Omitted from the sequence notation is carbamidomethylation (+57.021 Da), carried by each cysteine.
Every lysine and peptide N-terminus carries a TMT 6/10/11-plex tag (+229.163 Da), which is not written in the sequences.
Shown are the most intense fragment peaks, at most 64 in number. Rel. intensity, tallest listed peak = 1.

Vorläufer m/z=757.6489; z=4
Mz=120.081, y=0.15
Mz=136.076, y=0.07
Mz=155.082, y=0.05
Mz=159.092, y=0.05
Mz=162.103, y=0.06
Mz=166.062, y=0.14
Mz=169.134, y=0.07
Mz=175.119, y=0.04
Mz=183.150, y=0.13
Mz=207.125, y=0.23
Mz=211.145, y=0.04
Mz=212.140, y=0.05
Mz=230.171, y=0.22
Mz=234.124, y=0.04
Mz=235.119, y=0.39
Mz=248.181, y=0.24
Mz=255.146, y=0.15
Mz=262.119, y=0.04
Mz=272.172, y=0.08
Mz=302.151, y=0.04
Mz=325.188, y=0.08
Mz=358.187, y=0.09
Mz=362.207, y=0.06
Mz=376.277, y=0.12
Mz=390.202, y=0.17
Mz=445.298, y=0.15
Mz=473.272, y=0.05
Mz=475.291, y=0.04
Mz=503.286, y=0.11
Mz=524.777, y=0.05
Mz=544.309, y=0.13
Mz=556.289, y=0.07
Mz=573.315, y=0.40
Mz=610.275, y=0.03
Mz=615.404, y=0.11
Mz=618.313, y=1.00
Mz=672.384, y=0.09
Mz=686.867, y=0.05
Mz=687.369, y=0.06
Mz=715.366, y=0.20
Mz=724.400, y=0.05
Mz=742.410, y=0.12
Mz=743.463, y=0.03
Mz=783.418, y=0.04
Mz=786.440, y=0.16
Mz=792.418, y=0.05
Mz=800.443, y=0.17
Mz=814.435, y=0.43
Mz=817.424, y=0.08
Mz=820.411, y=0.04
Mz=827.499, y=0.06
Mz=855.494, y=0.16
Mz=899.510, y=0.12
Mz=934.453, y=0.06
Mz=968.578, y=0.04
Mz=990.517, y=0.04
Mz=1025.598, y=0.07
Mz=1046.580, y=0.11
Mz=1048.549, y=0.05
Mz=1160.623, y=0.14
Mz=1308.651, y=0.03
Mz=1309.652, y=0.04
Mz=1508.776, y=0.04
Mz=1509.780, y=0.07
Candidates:
1. CLDPVPHPINFGGPHNFVQVPGFPR | 0.99
Precursor error: +4.1 ppm | Explained intensity: 72% | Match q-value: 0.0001 | Protein's organism: Mus musculus | Measured neutral mass: 3026.566 Da | Residues the ladder does not order: P6-H7, P8-N10, P14-H15, P21-F23
Fragment ions: [(618.313, "b3"), (814.435, "b5"), (573.315, "y5"), (235.119, "int PH"), (207.125, "int PH-CO"), (230.171, "whole tag"), (715.366, "b4"), (390.202, "b1"), (800.443, "y7"), (786.440, "a5"), (120.081, "imm. F"), (255.146, "y2-NH3"), (1160.623, "y10"), (183.150, "int PI-CO"), (899.510, "y8"), (503.286, "b2"), (1046.580, "y9"), (672.384, "y6"), (325.188, "int PIN"), (817.424, "b13++"), (272.172, "y2"), (556.289, "y5-NH3"), (1509.780, "y14 M+1"), (362.207, "a1"), (687.369, "a4"), (1048.549, "b7"), (155.082, "int GP"), (686.867, "b10++"), (524.777, "b7++"), (475.291, "a2"), (262.119, "int NF"), (783.418, "y7-NH3"), (302.151, "int PGF"), (175.119, "y1"), (211.145, "int PI"), (990.517, "y18++"), (1508.776, "y14"), (234.124, "int NF-CO")]

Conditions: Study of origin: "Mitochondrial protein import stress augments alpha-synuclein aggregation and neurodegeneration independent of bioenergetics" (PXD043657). Sample source (organism): Mus musculus. The sample: material: spinal cord, Triton X-100 insoluble fraction; extract: 0.5% Triton X-100 insoluble fraction. The protease here was trypsin. The instrument used was Orbitrap Fusion Lumos.